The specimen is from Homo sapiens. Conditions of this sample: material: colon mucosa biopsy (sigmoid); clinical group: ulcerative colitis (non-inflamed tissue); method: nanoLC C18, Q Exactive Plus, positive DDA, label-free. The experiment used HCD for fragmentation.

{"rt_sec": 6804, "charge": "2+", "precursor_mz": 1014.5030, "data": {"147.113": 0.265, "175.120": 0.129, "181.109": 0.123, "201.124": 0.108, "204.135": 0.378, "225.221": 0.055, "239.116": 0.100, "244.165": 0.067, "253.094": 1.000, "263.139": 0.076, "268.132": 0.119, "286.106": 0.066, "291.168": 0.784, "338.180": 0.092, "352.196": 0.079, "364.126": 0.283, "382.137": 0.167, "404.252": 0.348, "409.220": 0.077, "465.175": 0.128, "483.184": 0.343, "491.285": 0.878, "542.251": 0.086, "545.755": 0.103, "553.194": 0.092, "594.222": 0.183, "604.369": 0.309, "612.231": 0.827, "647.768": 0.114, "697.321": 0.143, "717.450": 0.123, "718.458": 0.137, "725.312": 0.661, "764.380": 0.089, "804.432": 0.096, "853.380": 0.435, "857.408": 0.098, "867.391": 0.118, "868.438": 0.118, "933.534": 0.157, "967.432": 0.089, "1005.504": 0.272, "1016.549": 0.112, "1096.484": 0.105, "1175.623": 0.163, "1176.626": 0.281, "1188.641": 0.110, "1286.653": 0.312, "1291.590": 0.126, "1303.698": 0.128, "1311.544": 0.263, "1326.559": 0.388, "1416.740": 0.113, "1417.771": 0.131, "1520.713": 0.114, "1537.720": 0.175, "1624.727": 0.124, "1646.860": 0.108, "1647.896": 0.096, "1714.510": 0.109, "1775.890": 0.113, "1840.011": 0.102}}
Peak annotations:
  147.11 y1 +K
  204.14 y2 +G
  291.17 y3 +S
  404.25 y4 +L
  491.29 y5 +S
  604.37 y6 +L
  717.45 y7 +L
  933.53 y9 +TD
  1175.62 y11 +NQ
  1303.70 y12 +Q
  1646.86 y15 +TEI
  1775.89 y16 +E
  253.09 b2 +HD
  382.14 b3 +E
  483.18 b4 +T
  612.23 b5 +E
  725.31 b6 +I
  853.38 b7 +Q
  1311.54 b11
  1537.72 b13 +LL
  1286.65 y12-NH3
  364.13 b3-H2O
  465.18 b4-H2O
  594.22 b5-H2O
  647.77 b11-NH3²⁺
  697.32 a6
  1005.50 p-H2O²⁺
  201.12 int LS
Rank 1: HDETEIQNQTDLLSLSGK
Confidence: 0.99
Lower-ranked matches: none close
Formula: C84H138N24O34
Share of listed intensity explained: 70%
Bonds covered: 14 of 17
Source protein: Isoleucine--tRNA ligase, cytoplasmic (IARS1, P41252)
Organism: Homo sapiens
Observed mass: 2026.991 Da
Order not shown by the fragments: H1-D2, N8-Q9, T10-D11